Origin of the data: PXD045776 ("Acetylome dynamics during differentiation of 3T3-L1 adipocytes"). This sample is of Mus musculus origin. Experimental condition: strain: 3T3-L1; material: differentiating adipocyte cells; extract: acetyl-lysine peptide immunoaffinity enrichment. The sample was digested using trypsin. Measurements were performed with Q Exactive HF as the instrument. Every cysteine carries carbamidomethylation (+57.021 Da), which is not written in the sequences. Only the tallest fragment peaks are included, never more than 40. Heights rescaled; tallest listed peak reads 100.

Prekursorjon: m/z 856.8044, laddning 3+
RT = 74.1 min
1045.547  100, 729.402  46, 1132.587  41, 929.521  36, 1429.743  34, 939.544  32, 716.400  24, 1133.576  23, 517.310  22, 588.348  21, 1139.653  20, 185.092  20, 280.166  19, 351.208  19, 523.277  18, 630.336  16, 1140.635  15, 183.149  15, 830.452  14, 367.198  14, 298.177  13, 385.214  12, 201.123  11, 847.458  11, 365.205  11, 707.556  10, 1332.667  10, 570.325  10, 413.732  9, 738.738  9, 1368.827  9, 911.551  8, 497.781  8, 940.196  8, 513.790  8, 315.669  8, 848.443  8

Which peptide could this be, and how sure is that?
SLPPHQK[Acetyl]VPLPSLSPTMQAGTIAR (firm, 99%)

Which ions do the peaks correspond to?
int. PS	185.092
b2	201.123
b3-H2O	280.166
b3	298.177
b9 2+	513.790
y5	517.310
y10 2+	523.277
b10 2+	570.325
y6	588.348
int. PPHQK[Acetyl]	630.336
y7	716.400
int. PPHQK[Acetyl]V	729.402
b7	830.452
b8	929.521
y10	1045.547
y11	1132.587
b10	1139.653
y14	1429.743

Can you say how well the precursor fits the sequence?
Error in ppm: +0.8 (calculated m/z 856.8037).

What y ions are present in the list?
y5, y6, y7, y10, y11 and y14.

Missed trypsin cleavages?
No.

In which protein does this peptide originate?
Dihydrolipoyllysine-residue acetyltransferase component of pyruvate dehydrogenase complex, mitochondrial (Dlat, Q8BMF4), residues 86 to 109.